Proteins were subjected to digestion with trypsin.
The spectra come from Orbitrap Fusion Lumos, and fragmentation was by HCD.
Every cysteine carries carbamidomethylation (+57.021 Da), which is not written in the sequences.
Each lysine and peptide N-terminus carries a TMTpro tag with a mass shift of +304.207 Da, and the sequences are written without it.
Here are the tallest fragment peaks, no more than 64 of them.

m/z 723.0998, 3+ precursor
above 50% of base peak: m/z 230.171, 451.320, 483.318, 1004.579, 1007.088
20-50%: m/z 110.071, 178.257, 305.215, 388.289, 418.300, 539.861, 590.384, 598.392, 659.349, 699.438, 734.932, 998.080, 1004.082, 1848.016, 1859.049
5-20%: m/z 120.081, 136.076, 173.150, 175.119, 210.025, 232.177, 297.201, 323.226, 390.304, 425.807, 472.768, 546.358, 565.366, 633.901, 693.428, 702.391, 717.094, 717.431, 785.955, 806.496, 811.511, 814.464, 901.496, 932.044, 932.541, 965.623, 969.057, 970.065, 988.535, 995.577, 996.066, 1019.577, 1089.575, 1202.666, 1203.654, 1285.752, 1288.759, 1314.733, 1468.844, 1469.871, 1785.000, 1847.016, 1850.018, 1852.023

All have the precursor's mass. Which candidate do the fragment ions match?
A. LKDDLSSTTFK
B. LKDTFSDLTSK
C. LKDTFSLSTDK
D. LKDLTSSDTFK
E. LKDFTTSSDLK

D, sequence LKDLTSSDTFK. A count of matched b and y ions gives 11 for A, 7 for B, 7 for C, 18 for D and 7 for E.

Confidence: 0.99
Peaks accounted for: [(451.320, "y(1)"), (483.318, "b(3)(2+)"), (305.215, "whole tag"), (418.300, "b(1)"), (699.438, "y(3)"), (734.932, "b(8)(2+)"), (598.392, "y(2)"), (590.384, "b(5)(2+)"), (659.349, "y(9)(2+)"), (539.861, "b(4)(2+)"), (988.535, "y(6)"), (1202.666, "y(8)"), (901.496, "y(5)"), (814.464, "y(4)"), (717.431, "p-17(3+)"), (390.304, "a(1)"), (120.081, "immonium F"), (1468.844, "b(8)"), (633.901, "b(6)(2+)"), (1089.575, "y(7)"), (965.623, "b(3)"), (425.807, "b(2)(2+)"), (717.094, "p-18(3+)")]